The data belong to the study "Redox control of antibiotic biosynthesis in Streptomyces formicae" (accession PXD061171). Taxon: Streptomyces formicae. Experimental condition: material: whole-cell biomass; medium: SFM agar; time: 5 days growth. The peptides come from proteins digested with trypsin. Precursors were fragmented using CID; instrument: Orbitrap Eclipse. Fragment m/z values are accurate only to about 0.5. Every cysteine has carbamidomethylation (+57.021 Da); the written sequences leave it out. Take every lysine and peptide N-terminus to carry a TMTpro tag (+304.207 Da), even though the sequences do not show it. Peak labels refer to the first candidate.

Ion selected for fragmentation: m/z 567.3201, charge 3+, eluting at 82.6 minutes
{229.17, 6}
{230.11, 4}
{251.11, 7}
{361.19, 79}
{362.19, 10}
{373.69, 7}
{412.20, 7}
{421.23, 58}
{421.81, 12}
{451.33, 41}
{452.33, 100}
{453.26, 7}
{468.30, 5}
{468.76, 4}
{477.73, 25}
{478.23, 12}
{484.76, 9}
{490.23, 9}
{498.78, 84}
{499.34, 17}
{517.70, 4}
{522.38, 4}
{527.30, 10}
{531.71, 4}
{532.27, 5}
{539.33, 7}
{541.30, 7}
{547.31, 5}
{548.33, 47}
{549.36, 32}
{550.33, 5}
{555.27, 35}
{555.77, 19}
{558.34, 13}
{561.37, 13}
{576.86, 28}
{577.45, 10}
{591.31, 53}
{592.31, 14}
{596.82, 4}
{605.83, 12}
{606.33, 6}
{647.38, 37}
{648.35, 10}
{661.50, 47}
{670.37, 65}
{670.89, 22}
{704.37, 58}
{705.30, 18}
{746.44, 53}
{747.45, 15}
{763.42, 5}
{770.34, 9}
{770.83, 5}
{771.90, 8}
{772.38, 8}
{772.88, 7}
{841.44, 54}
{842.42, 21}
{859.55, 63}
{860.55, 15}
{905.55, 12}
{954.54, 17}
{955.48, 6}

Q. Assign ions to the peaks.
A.
y2 +WR: 361.19
y3 +E: 490.23
y4 +T: 591.31
y5 +L: 704.37
y6 +H: 841.44
y6²⁺: 421.23
y7 +L: 954.54
y7²⁺: 477.73
y8²⁺ +V: 527.30
y9²⁺ +V: 576.86
b3 +GAD: 548.33
b4 +V: 647.38
b5 +V: 746.44
b6 +L: 859.55
b7²⁺ +H: 498.78
b8²⁺ +L: 555.27
b9²⁺ +T: 605.83
b11²⁺ +EW: 763.42
y6-H2O²⁺: 412.20
y7-H2O²⁺: 468.76
b9-H2O²⁺: 596.82
parent-H2O³⁺: 561.37
y4 isotope: 592.31
b4 isotope: 648.35
y5 isotope: 705.30
b5 isotope: 747.45
y6 isotope: 842.42
b6 isotope: 860.55
y7 isotope: 955.48

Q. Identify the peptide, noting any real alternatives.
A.
#1 GADVVLHLTEWR 0.99

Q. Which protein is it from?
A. UDP-glucose 6-dehydrogenase (KY5_3218c, A0A291Q9N8), residues 390 to 401; the same sequence is also encoded elsewhere (other genes: 1).

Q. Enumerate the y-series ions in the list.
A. y2, y3, y4, y5, y6, y7, y8 and y9.

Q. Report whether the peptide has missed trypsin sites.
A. Count: 0.

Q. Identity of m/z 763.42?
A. m/z 763.42, ion b11²⁺, the first 11 residues (GADVVLHLTEW), charge 2+.